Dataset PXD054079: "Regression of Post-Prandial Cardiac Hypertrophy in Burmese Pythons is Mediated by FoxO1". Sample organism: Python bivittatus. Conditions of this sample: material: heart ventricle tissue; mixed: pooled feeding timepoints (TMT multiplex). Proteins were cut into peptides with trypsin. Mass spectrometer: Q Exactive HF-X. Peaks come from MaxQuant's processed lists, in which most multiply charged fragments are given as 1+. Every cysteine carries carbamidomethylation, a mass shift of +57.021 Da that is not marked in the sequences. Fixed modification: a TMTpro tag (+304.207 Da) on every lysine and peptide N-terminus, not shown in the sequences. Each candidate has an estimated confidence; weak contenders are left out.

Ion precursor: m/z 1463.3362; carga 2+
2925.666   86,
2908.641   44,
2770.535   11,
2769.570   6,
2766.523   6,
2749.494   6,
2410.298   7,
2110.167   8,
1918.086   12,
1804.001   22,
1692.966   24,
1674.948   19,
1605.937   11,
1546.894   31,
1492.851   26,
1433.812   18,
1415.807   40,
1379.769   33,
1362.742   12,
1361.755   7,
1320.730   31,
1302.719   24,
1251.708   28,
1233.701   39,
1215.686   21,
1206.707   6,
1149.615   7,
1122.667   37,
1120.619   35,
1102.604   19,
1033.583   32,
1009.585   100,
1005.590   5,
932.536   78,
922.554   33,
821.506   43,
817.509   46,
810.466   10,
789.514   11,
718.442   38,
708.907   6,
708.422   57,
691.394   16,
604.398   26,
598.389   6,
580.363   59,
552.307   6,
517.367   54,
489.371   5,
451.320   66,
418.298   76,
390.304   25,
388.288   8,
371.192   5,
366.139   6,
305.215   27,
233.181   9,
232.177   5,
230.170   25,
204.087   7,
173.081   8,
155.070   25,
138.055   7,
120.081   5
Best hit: LVSNVDTSLSLLQEISTLQEK
P(correct): 99%
Chemical formula: C116[13C]14H223N27[15N]4O43 | Theoretical neutral mass: 2924.6567 Da | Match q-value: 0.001 | Protein match: CAP-Gly domain-containing linker protein 1 isoform X1 (CLIP1, A0A9F5INY3) | Species: Python bivittatus | Neutral mass: 2924.658 Da
Annotated peaks: y1 = 451.320; y2 = 580.363; y3 = 708.422; y4 = 821.506; y5 = 922.554; y6 = 1009.585; y7 = 1122.667; y8 = 1251.708; y9 = 1379.769; y10 = 1492.851; y11 = 1605.937; y12 = 1692.966; b1 = 418.298; b2 = 517.367; b3 = 604.398; b4 = 718.442; b5 = 817.509; b6 = 932.536; b7 = 1033.583; b8 = 1120.619; b9 = 1233.701; b10 = 1320.730; b11 = 1433.812; b12 = 1546.894; b13 = 1674.948; b14 = 1804.001; y3-17 = 691.394; y9-18 = 1361.755; y9-17 = 1362.742; b8-18 = 1102.604; b9-18 = 1215.686; b10-18 = 1302.719; b11-18 = 1415.807; a1 = 390.304; a2 = 489.371; a5 = 789.514; a7 = 1005.590; precursor = 2925.666; internal LQE = 371.192; cleaved tag = 305.215